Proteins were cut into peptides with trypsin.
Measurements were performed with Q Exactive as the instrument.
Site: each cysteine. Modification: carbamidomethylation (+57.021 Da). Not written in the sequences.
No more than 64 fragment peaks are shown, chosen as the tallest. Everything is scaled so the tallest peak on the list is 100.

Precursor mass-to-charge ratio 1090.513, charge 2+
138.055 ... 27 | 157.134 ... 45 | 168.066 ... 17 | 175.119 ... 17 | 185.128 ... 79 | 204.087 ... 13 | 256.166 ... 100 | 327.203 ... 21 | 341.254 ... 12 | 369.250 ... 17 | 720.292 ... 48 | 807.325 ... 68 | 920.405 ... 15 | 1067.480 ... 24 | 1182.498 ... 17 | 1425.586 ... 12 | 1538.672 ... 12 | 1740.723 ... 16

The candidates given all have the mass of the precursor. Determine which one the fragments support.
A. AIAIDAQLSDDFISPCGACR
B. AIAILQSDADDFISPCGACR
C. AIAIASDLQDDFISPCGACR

Option C: AIAIASDLQDDFISPCGACR. In terms of matched b and y ions, the counts are 9 for A, 9 for B and 12 for C.

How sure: near certain
Fragment ions: a2 157.134, y1 175.119, b2 185.128, b3 256.166, a4 341.254, b4 369.250, y6 720.292, y7 807.325, y8 920.405, y9 1067.480, y10 1182.498, y12 1425.586, y13 1538.672, y15 1740.723